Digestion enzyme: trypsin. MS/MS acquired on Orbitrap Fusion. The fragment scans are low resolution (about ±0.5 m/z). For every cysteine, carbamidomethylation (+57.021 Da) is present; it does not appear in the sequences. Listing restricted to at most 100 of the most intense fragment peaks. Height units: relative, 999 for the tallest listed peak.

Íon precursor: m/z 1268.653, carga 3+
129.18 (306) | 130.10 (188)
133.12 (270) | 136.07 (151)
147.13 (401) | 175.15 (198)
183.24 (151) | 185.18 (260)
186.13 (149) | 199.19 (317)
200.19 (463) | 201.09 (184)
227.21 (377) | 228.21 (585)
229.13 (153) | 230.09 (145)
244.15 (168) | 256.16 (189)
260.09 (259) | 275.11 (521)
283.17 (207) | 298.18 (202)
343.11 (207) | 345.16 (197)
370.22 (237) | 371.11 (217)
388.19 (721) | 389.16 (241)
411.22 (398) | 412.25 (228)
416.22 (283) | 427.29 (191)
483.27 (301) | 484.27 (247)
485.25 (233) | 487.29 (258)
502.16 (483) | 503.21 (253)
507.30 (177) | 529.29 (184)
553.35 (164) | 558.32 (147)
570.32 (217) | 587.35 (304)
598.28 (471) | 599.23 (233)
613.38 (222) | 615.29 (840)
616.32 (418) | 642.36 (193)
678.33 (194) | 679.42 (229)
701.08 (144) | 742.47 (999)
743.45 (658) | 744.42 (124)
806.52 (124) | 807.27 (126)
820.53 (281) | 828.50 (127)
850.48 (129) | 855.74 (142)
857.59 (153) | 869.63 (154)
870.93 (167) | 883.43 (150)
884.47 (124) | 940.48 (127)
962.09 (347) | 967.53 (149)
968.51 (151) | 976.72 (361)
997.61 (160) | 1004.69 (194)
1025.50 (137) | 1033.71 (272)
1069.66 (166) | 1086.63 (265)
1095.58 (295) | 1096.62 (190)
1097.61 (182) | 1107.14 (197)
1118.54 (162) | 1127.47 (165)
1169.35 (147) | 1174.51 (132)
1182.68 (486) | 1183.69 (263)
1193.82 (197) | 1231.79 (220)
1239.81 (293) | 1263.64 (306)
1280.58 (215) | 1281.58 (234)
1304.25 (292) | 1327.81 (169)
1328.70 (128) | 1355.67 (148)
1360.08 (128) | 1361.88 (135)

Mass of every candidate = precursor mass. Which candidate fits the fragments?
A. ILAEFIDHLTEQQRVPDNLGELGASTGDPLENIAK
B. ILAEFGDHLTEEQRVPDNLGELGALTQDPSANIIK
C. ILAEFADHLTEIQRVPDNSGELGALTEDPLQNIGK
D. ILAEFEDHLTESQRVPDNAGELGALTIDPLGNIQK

Option: B; peptide: ILAEFGDHLTEEQRVPDNLGELGALTQDPSANIIK. The b and y ion matches total 5 for A, 25 for B, 8 for C and 12 for D.

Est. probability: 0.99
What each peak is:
ion	m/z
y1-H2O	129.18
y1	147.13
a2	199.19
b2	227.21
y2	260.09
b3	298.18
b4	427.29
y4	487.29
y5	558.32
b6-H2O	613.38
b12^2+	678.33
y7	742.47
y8	857.59
b8	883.43
y20^2+	1033.71
y10-NH3 or a10	1069.66
y10	1086.63
b21^2+	1182.68
y13	1327.81
y13 M+1	1328.70
b12	1355.67
b25^2+	1360.08